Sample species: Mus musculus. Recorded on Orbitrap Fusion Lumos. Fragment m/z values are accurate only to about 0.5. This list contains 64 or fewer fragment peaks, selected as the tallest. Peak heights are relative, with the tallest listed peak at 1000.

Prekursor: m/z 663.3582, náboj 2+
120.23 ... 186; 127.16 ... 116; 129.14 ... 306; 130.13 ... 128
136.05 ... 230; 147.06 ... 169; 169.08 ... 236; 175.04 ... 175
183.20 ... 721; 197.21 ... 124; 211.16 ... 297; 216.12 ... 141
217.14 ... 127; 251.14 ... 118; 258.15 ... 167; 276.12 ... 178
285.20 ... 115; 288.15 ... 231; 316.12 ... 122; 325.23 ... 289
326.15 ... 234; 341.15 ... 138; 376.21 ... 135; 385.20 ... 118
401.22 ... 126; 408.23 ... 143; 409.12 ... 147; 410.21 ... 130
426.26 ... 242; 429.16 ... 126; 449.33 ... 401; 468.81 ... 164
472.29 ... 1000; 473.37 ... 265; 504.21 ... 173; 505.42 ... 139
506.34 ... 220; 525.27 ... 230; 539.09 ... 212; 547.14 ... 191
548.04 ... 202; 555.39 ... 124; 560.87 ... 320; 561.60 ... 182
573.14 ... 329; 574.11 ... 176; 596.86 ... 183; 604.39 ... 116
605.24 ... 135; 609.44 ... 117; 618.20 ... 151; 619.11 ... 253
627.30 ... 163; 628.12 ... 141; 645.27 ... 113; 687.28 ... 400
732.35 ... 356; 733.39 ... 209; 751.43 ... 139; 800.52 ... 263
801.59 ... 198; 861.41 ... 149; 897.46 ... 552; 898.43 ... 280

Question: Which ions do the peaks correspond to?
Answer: 147.06 [y1]; 276.12 [y2]; 472.29 [y4]; 573.14 [y5]; 687.28 [y6]; 800.52 [y7]; 897.46 [y8]; 449.33 [y8²⁺]; 169.08 [b2]; 316.12 [b3]; 429.16 [b4]; 129.14 [y1-H2O]; 258.15 [y2-H2O]; 288.15 [a3]; 120.23 [imm. F]; 473.37 [y4 iso1]; 898.43 [y8 iso1]

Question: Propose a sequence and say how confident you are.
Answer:
1. (-17.03)-QGFLPLNTPVEK - secure

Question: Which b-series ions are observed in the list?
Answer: b2, b3 and b4.

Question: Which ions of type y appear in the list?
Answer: y1, y2, y4, y5, y6, y7 and y8.

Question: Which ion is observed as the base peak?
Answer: Assignment for m/z 472.29: y4, i.e. the last 4 residues (PVEK), charge 1+.